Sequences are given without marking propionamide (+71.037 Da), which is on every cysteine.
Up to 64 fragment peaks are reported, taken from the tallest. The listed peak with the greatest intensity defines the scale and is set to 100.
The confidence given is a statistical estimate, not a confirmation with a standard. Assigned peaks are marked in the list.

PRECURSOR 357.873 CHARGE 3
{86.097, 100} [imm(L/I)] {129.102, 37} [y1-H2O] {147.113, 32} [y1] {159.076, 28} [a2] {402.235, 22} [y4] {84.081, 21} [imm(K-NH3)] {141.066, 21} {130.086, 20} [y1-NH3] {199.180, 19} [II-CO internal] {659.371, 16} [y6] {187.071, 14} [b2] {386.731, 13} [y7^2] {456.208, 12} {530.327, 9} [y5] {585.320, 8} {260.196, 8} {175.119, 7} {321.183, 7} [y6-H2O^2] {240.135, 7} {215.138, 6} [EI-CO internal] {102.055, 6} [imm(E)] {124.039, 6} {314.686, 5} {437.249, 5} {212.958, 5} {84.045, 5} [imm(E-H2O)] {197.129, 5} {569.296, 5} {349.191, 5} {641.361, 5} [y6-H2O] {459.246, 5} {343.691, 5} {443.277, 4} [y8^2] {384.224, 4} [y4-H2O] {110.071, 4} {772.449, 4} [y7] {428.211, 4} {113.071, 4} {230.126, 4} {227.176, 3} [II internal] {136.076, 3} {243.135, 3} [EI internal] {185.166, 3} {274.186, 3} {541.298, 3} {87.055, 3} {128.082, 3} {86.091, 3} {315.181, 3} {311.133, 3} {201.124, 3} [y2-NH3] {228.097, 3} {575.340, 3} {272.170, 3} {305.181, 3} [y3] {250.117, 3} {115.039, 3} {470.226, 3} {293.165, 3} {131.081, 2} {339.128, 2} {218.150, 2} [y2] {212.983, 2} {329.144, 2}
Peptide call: GEIIEKPSAK 99%
PTMs: none | Chemical formula: C47H82N12O16 | Explained intensity: 68% | Bonds covered: 8 of 9 | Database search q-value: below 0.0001 | Protein: Solute carrier family 12 member 6 (SLC12A6, F1N2X1) | Location: 455-464 | Observed mass: 1070.597 Da

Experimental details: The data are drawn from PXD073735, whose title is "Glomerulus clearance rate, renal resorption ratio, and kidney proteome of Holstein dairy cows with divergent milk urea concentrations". The sample material stems from Bos taurus. Recorded for this sample: strain: German Holstein; material: kidney cortex and medulla; medium: total mixed ration, 15% crude protein. enzyme=trypsin. The measurements were made on Q Exactive HF.